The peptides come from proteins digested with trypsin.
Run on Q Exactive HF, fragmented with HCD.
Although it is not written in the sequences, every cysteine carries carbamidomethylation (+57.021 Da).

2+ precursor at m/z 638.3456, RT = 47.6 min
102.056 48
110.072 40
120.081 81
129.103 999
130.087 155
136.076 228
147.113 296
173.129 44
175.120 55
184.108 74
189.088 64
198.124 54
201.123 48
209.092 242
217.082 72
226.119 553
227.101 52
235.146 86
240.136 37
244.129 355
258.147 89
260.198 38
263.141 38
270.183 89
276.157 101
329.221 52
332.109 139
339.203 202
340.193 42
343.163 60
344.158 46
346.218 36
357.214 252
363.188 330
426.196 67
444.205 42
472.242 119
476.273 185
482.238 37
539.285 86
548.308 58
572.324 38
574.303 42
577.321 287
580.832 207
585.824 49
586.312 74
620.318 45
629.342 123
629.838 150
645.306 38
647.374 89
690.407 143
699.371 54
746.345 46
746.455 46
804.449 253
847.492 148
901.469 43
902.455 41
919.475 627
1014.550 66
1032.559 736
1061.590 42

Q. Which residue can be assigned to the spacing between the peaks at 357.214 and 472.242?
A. A gap of 115.028 fits aspartate (D), residue mass 115.027.

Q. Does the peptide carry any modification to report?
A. No, none to report.

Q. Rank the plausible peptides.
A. DKLDNLTLSEK
Posterior probability: 0.99

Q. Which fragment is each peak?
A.
ion	m/z
imm(E)	102.056
y1-H2O	129.103
y1-NH3	130.087
y1	147.113
internal LS-CO	173.129
internal LS	201.123
b2-H2O	226.119
b2-NH3	227.101
b2	244.129
y2-H2O	258.147
y2	276.157
a3	329.221
b3-H2O	339.203
internal LDN	343.163
b3	357.214
y3	363.188
b4	472.242
y4	476.273
y10-NH3^2	572.324
y5	577.321
y10^2	580.832
p-H2O^2	629.342
p-NH3^2	629.838
y6	690.407
b6	699.371
y7	804.449
y8-H2O	901.469
y8-NH3	902.455
y8	919.475
y9-H2O	1014.550
y9	1032.559
Likely co-fragmented peptide: SEDVTVVSGSGLK (2+, m/z 639.33): b2 217.082, y2 260.198, b3 332.109, y6 548.308, y7 647.374, y9 847.492, y11 1061.590